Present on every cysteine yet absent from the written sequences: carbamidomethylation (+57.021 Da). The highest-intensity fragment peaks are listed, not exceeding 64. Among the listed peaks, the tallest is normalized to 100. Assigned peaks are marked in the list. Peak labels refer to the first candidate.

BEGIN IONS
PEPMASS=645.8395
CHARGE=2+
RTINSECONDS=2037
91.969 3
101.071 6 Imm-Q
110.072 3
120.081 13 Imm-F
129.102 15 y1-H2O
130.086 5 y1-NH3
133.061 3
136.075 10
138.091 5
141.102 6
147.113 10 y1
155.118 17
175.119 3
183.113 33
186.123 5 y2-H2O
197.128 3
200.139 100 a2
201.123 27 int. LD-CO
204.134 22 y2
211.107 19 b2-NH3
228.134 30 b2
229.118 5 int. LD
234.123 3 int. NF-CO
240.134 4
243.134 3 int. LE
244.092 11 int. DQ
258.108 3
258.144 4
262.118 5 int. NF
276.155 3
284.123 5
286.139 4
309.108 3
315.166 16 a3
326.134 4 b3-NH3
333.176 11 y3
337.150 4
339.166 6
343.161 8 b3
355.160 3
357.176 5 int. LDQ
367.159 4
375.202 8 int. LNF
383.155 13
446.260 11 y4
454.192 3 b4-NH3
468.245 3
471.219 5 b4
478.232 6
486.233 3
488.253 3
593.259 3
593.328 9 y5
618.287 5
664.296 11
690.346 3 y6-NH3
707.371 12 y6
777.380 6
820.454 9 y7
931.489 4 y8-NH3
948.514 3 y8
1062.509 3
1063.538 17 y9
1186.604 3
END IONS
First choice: NLDQLNFLEGK, 0.99
Modifications: none
Elemental formula: C57H91N15O19
Theoretical neutral mass: 1289.6616 Da
Error: +2.2 ppm
Explained intensity: 69%
Bonds covered: 9 of 10
Residues the ladder does not order: N1-L2

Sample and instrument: Protease used: trypsin. Precursors were fragmented using HCD; instrument: Q Exactive.